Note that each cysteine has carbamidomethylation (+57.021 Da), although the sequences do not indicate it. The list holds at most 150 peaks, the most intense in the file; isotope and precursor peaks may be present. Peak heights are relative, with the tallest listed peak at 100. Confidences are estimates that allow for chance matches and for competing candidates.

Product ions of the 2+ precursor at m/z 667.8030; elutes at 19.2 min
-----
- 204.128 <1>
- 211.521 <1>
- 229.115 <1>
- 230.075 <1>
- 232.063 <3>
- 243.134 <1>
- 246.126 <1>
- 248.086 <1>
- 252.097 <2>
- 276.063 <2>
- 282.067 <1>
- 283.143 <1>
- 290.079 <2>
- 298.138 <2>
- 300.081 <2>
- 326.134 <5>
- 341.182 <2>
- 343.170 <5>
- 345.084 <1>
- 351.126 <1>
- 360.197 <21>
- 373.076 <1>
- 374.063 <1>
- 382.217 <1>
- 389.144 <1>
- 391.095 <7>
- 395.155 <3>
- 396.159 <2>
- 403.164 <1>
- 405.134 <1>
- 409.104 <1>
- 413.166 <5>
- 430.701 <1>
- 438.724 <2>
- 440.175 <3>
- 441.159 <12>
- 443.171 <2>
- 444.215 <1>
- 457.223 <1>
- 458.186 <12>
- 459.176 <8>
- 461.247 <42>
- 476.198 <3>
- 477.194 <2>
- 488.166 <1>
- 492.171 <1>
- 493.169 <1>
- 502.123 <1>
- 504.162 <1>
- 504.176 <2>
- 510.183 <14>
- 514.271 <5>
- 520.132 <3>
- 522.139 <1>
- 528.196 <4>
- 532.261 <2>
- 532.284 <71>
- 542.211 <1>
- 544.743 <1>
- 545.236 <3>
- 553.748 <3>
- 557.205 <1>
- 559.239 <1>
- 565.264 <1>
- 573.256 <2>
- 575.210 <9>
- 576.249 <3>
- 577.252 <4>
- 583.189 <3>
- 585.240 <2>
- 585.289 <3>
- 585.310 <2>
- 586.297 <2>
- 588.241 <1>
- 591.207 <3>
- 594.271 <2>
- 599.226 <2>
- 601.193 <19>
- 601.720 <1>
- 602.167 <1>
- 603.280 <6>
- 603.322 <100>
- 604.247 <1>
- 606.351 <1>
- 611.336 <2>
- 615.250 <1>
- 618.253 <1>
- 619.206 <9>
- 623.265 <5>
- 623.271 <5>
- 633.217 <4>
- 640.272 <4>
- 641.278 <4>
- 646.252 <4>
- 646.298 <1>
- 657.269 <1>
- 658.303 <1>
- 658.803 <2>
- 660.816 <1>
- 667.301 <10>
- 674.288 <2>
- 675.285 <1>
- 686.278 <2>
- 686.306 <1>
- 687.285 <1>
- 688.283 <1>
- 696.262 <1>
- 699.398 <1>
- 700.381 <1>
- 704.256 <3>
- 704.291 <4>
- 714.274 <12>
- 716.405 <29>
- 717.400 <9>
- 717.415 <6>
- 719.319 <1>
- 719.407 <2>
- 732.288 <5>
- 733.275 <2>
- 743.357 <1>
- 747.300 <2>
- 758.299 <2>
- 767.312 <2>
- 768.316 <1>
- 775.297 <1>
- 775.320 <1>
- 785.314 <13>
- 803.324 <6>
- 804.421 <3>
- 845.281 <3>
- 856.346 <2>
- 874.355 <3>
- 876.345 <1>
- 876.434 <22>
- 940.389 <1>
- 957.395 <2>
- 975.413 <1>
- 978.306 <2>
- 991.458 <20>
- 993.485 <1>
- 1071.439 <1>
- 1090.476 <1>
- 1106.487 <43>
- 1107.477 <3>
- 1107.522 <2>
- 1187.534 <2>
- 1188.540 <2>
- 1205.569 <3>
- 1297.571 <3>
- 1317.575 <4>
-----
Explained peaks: y(3) +GQR (360.197), y(4) +T (461.247), y(5) +A (532.284), y(6) +A (603.322), y(7) +L (716.405), y(8) +C (876.434), y(8) 2+ (438.724), y(9) +D (991.458), y(10) +D (1106.487), y(10) 2+ (553.748), y(11) +V (1205.569), y(11) 2+ (603.280), b(2) +EV (229.115), b(4) +DD (459.176), b(5) +C (619.206), b(6) +L (732.288), b(7) +A (803.324), b(8) +A (874.355), b(9) +T (975.413), y(3)-NH3 (343.170), y(4)-NH3 (444.215), y(5)-H2O (514.271), y(6)-H2O (585.310), y(10)-H2O 2+ (544.743), y(10)-NH3 2+ (545.236), y(11)-H2O (1187.534), y(11)-NH3 (1188.540), y(11)-H2O 2+ (594.271), b(3)-H2O (326.134), b(4)-H2O (441.159), b(5)-H2O (601.193), b(6)-H2O (714.274), b(7)-H2O (785.314), b(8)-H2O (856.346), b(9)-H2O (957.395), a(5) (591.207), a(6) (704.291), parent-H2O 2+ (658.803), internal DC (276.063), internal DDC (391.095), internal DDCL (504.176), y(7) iso1 (717.415)
Candidate: EVDDCLAATGQR - 99%
Mods: only the fixed ones
Calculated mass: 1333.5932 Da
Mass error: -1.3 ppm
Intensity explained: 68%
Bond coverage: 9 of 11
Protein match: N-formimino-L-glutamate deiminase (CCNA_01012, A0A0H3C6Y1)
Location: 247-258
Species: Caulobacter vibrioides
Measured neutral mass: 1333.591 Da
Order not fixed by the main ion series: G10-R12

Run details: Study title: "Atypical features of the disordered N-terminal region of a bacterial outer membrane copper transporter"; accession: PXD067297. Sample species: Caulobacter vibrioides NA1000. Recorded for this sample: strain: NA1000; medium: PYE. The proteins were cleaved with trypsin. For these measurements the instrument was timsTOF Pro.